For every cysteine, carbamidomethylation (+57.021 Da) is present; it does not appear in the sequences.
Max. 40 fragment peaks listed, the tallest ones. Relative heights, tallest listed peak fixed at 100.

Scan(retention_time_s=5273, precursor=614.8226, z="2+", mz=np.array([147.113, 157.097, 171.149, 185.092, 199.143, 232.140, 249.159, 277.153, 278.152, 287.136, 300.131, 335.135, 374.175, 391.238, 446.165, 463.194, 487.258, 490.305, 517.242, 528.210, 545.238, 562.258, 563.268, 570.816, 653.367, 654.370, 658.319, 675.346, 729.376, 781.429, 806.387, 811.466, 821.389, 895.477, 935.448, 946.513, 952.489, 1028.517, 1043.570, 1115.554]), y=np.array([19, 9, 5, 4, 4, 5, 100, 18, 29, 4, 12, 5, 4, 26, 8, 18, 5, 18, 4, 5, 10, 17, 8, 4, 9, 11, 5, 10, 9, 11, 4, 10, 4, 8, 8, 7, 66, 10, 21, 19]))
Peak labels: 249.159: a(2), 952.489: y(8), 278.152: y(2), 391.238: y(3), 1115.554: y(9), 147.113: y(1), 277.153: b(2), 463.194: int YGNQ, 490.305: y(4), 300.131: int GNQ, 781.429: y(6), 653.367: y(5), 895.477: y(7), 335.135: int YGN, 821.389: b(7)-NH3
Sequences that fit:
1. LYGNQYVIMK (99%)
Modified residues: none
Formula: C57H89N13O15S
Error: -1.2 ppm
Neutral mass: 1227.631 Da

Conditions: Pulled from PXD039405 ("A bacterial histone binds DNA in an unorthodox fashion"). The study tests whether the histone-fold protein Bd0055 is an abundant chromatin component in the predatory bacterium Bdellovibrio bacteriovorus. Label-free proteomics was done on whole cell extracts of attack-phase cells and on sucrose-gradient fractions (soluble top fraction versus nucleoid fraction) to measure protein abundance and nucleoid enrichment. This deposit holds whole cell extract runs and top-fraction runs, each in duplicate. Sample conditions: organism: Bdellovibrio bacteriovorus; material: cells; extract: whole cell extract; method: Q Exactive, HCD, 120 min gradient. Digested with trypsin. The method of fragmentation was HCD.